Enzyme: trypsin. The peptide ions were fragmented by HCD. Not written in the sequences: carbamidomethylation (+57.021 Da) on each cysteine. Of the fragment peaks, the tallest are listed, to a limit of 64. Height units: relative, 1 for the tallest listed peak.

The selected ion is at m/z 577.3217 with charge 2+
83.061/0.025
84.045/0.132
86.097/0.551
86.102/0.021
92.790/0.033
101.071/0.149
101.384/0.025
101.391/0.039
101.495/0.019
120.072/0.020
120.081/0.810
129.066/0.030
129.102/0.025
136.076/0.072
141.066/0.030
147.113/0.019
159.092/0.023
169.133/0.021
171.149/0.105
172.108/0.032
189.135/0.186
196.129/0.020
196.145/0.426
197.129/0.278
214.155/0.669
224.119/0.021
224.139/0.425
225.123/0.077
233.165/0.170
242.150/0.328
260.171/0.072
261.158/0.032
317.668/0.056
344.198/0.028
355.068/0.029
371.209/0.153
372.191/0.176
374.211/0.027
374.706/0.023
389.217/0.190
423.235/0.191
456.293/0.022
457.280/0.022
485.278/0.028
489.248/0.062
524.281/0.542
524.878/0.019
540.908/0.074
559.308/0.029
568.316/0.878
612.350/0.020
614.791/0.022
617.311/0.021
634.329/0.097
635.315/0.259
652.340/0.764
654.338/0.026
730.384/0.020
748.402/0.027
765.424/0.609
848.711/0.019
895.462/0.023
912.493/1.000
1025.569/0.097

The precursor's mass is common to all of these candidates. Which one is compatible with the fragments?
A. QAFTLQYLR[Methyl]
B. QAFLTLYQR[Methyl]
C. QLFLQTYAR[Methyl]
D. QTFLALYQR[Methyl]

C, namely QLFLQTYAR[Methyl].

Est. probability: 0.99
What each peak is:
immonium Q-NH3 84.045
immonium L/I 86.097
a1 101.071
immonium F 120.081
immonium Y 136.076
y1-NH3 172.108
y1 189.135
a2 214.155
b2-H2O 224.139
b2-NH3 225.123
internal LF-CO 233.165
b2 242.150
y2 260.171
internal LF 261.158
y5-H2O++ 317.668
b3-H2O 371.209
b3-NH3 372.191
y6-H2O++ 374.211
y6-NH3++ 374.706
b3 389.217
y3 423.235
b4-NH3 485.278
y4 524.281
p-H2O++ 568.316
b5-H2O 612.350
y5-H2O 634.329
y5-NH3 635.315
y5 652.340
y6-NH3 748.402
y6 765.424
y7-NH3 895.462
y7 912.493
y8 1025.569